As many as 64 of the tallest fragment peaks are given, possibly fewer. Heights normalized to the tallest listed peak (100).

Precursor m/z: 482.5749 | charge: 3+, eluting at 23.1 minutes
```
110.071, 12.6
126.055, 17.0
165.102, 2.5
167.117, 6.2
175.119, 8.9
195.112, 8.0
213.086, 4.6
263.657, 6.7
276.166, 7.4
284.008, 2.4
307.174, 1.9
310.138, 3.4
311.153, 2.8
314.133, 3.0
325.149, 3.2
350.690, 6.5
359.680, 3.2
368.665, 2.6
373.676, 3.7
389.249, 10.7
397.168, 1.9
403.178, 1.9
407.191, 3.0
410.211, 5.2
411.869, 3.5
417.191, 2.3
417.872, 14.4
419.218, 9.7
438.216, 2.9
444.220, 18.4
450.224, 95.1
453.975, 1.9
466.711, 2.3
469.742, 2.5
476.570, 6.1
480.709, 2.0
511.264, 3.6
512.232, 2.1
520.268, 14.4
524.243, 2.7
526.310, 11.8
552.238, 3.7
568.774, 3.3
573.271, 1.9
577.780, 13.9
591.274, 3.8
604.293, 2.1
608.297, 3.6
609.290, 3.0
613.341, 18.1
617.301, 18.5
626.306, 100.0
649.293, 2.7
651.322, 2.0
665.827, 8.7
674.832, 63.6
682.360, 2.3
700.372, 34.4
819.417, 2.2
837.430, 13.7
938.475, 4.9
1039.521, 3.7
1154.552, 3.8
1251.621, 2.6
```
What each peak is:
- y1 +R, 175.119
- y2 +T, 276.166
- y3 +I, 389.249
- y4 +H, 526.310
- y4 2+, 263.657
- y5 +S, 613.341
- y5 2+, 307.174
- y6 +S, 700.372
- y6 2+, 350.690
- y7 +H, 837.430
- y7 2+, 419.218
- y8 +T, 938.475
- y8 2+, 469.742
- y9 +T, 1039.521
- y9 2+, 520.268
- y10 +D, 1154.552
- y10 2+, 577.780
- y11 2+ +P, 626.306
- y11 3+, 417.872
- y12 2+ +P, 674.832
- y12 3+, 450.224
- b2 +PP, 195.112
- b4 +PD, 407.191
- b6 +TT, 609.290
- b7 2+ +H, 373.676
- b8 2+ +S, 417.191
- y6-H2O, 682.360
- y7-H2O, 819.417
- y7-H2O 2+, 410.211
- y9-H2O 2+, 511.264
- y10-H2O 2+, 568.774
- y11-H2O 2+, 617.301
- y12-H2O 2+, 665.827
- b6-H2O, 591.274
- a2, 167.117
- parent-H2O 3+, 476.570
- PD internal, 213.086
- PPD internal, 310.138
- PDT internal, 314.133
- PPDTT internal, 512.232
- PDTTH internal, 552.238
- PPDTTH internal, 649.293
- imm. H, 110.071
Call: PPPDTTHSSHITR 99%
Modifications: none | Formula: C61H96N20O21 | Calculated monoisotopic mass: 1444.7059 Da | Precursor error: -2.1 ppm | Matched intensity: 87% | Bond coverage: 12 of 12 | Observed mass: 1444.703 Da | Order not shown by the fragments: none

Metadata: Derived from Homo sapiens. Fragmentation technique: HCD.